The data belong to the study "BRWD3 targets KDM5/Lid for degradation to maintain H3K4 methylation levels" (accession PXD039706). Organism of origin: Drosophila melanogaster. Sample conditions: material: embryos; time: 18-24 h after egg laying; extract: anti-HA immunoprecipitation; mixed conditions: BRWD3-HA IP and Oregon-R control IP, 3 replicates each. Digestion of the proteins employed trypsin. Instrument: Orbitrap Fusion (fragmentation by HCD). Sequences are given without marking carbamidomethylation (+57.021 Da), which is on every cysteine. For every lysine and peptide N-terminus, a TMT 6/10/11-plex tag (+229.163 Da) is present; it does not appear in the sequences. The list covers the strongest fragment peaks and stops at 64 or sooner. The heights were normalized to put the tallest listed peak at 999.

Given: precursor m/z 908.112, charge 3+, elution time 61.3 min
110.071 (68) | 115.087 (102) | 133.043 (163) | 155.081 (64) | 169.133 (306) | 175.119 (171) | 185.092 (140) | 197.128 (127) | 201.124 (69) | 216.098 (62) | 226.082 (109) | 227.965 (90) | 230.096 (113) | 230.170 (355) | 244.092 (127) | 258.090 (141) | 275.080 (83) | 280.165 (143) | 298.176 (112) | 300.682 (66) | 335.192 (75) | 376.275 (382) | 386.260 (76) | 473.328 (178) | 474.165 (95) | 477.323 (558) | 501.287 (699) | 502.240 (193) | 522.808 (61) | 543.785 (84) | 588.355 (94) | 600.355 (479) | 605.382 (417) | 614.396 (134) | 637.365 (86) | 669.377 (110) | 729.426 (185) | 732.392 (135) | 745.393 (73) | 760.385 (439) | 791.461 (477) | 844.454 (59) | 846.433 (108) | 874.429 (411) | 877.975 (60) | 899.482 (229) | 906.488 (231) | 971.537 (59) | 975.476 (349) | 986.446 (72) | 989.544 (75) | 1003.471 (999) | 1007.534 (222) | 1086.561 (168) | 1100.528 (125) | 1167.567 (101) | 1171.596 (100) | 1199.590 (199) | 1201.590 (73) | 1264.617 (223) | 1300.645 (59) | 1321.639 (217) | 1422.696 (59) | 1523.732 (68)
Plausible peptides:
- GVDVCNEPVTTGPCTDWQTK 99%
Explained intensity: 79%; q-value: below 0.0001; Observed mass: 2721.314 Da
Marked peaks: imm C(cam) at 133.043, internal GP at 155.081, internal PV-CO at 169.133, internal PV at 197.128, internal VT at 201.124, internal NE-CO at 216.098, internal NE-H2O at 226.082, internal PC-CO at 230.096, cleaved tag at 230.170, internal NE at 244.092, internal PC at 258.090, internal CN at 275.080, internal PVT-H2O at 280.165, internal PVT at 298.176, y1 at 376.275, b2 at 386.260, internal PCTD at 474.165, y2 at 477.323, b3 at 501.287, y3-NH3 at 588.355, b4 at 600.355, y3 at 605.382, a5 at 732.392, b5 at 760.385, y4 at 791.461, a6 at 846.433, b6 at 874.429, y5 at 906.488, a7 at 975.476, b7-NH3 at 986.446, b7 at 1003.471, y6 at 1007.534, b8 at 1100.528, y7 at 1167.567, a9 at 1171.596, b9 at 1199.590, y8 at 1264.617, b10 at 1300.645, y9 at 1321.639, y10 at 1422.696, y11 at 1523.732